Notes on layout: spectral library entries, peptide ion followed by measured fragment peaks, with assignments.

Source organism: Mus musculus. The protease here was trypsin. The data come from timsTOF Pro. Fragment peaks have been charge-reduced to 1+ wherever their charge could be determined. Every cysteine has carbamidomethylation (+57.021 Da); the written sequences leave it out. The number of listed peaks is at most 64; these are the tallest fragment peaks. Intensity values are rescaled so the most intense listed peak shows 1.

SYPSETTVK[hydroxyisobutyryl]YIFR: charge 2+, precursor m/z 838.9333
223.106 0.033 = a2
224.113 0.013
251.105 0.012 = b2
296.121 0.016
322.199 0.012
400.180 0.011
417.184 0.016 = b4-18
424.253 0.011
435.276 0.026 = y3
449.251 0.013
564.230 0.011 = b5
597.313 0.013
598.336 0.025 = y4
599.342 0.058
619.359 0.011
622.259 0.010
638.284 0.011
657.781 0.017
702.400 0.012
708.931 0.011
714.054 0.011
723.860 0.011
730.310 0.018
747.346 0.019
782.935 0.013
803.927 0.015
804.770 0.013
812.360 0.014
812.469 0.071 = y5
830.415 0.033 = prec-17^2
830.929 0.031
908.395 0.011
911.536 0.054 = y6
990.472 0.012
992.497 0.010
1012.583 0.018 = y7
1113.639 0.018 = y8
1243.678 0.014
1329.713 0.014 = y10
1408.743 0.026 = y11-18
1426.760 1.000 = y11
1436.714 0.039
1640.829 0.019
1656.859 0.017
1679.960 0.065
1680.804 0.032
Probability correct: 90%

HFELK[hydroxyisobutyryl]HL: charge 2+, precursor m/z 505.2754
257.140 0.028 = a2
269.161 0.028 = y2
285.131 0.024 = b2
332.932 0.012
396.713 0.011
427.900 0.010
481.806 0.010
483.295 0.034 = y3
497.275 0.024
499.261 0.011 = a4
501.258 0.012
527.254 0.022 = b4
544.288 0.030
596.338 0.011
651.345 0.031
690.399 0.011
713.404 0.045
714.391 0.012
725.422 0.071 = y5
741.392 0.089 = b5
850.460 0.049 = a6
872.484 0.137 = y6
878.448 0.060 = b6
991.537 0.024
1009.545 1.000 = prec
1010.632 0.018
Probability correct: 90%

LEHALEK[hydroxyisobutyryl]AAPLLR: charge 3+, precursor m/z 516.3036
285.198 0.032
335.726 0.025
344.182 0.023 = internal EK[hydroxyisobutyryl]
370.688 0.023
388.697 0.036
393.221 0.030
396.723 0.037
397.705 0.062
401.287 0.043 = y3
431.244 0.031
438.308 0.031
446.761 0.029
451.233 0.083 = b4
455.249 0.042
475.768 0.051
484.207 0.037
498.340 1.000 = y4
502.776 0.035
507.267 0.030
540.838 0.035
549.339 0.025
553.276 0.025
565.253 0.036
567.320 0.024
569.379 0.465 = y5
613.236 0.029
616.321 0.025
622.827 0.023
639.389 0.023
640.416 0.386 = y6
643.880 0.031 = y11-18^2
666.365 0.022
693.358 0.191 = b6
696.370 0.022
705.378 0.023
710.385 0.160
711.375 0.074
717.366 0.055
734.363 0.032
781.423 0.063
782.443 0.032
787.376 0.030
813.455 0.027
835.427 0.028
844.466 0.050
852.462 0.030
865.448 0.041
888.464 0.023
889.479 0.022 = b7-18
890.498 0.042
907.492 0.153 = b7
932.513 0.043
944.423 0.026
960.511 0.109 = b8-18
978.523 0.395 = b8
979.547 0.052
980.523 0.020
993.504 0.024
1031.466 0.150
1049.557 0.041 = b9
1050.566 0.103
1317.721 0.037
1545.823 0.222
1547.899 0.157
Probability correct: 90%